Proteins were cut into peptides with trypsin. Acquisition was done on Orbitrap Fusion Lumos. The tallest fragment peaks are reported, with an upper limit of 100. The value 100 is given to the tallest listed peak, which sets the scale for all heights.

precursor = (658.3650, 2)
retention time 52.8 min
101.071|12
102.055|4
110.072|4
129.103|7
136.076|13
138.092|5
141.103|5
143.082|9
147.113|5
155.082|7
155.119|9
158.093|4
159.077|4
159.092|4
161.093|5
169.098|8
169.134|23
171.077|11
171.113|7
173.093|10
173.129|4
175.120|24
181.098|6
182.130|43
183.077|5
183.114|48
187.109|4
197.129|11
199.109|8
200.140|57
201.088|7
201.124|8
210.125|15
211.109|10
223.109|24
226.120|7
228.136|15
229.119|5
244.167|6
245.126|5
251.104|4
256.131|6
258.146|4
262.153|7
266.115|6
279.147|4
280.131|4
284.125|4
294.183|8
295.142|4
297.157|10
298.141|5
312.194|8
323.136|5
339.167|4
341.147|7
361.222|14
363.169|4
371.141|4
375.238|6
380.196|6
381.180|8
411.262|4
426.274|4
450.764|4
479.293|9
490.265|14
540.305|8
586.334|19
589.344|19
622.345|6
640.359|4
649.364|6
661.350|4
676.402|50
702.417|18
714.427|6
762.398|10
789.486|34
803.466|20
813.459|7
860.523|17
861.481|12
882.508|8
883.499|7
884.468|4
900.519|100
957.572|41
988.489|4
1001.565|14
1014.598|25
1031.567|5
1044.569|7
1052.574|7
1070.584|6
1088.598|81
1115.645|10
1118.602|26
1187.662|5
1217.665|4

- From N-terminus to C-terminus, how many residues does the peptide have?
  Its length is 13 residues.

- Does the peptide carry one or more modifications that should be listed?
  No, there is none to report.

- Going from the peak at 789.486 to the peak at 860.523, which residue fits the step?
  Measured gap 71.037 versus residue mass 71.037: a match to alanine (A).

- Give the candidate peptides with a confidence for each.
  EATGPALSTLSLR (98%)

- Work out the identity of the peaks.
  102.055 a1; 158.093 y1-NH3; 173.093 a2; 175.120 y1; 183.077 b2-H2O; 201.088 b2; 226.120 internal GPA; 256.131 internal TGP; 284.125 b3-H2O; 341.147 b4-H2O; 375.238 y3; 479.293 y9²⁺; 649.364 precursor-H2O²⁺; 676.402 y6; 789.486 y7; 860.523 y8; 957.572 y9; 1014.598 y10; 1115.645 y11

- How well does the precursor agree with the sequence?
  The m/z calculates to 658.3644, so the error is +0.8 ppm.

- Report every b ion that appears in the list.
  b2.